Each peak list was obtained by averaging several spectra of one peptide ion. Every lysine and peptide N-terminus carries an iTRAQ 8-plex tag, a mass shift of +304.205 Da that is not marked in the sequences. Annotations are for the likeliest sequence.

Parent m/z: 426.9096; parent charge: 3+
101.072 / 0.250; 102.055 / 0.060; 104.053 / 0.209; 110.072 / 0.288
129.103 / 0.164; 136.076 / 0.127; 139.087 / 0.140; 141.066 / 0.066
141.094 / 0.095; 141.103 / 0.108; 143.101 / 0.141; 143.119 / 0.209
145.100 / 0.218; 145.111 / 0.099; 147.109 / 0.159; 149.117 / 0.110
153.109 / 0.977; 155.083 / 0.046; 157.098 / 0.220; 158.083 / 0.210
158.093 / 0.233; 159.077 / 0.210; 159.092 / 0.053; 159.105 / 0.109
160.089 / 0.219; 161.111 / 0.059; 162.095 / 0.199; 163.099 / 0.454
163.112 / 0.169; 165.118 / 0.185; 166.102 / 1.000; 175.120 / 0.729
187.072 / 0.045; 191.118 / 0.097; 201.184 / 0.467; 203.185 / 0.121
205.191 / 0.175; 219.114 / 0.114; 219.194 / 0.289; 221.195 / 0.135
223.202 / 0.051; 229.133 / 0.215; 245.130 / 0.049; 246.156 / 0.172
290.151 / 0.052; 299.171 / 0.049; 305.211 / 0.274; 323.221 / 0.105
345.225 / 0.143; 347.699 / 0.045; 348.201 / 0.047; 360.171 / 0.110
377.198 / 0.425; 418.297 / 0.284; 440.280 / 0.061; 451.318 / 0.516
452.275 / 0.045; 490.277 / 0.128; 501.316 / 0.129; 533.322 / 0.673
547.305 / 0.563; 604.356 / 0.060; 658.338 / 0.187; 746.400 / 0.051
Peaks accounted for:
| m/z | ion |
|---|---|
| 101.072 | imm. Q |
| 104.053 | imm. M |
| 158.093 | y1-NH3+ |
| 175.120 | y1+ |
| 229.133 | y2-NH3+ |
| 246.156 | y2+ |
| 299.171 | int QGI |
| 305.211 | tag ion |
| 360.171 | y3-NH3+ |
| 377.198 | y3+ |
| 418.297 | b1+ |
| 490.277 | y4+ |
| 533.322 | b2+ |
| 547.305 | y5+ |
| 604.356 | b3+ |
| 658.338 | y6-NH3+ |
| 746.400 | y7+ |
Suggested sequence: LDAQGIMAR
Estimated probability: 0.99
Modifications: only the fixed ones
Monoisotopic mass: 1277.7069 Da
Backbone bonds with an ion: 8 of 8
From protein: N-methyl-L-tryptophan oxidase (solA, P40874)
Protein's organism: Escherichia coli

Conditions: Sample origin: Escherichia coli. Fragmentation type: HCD.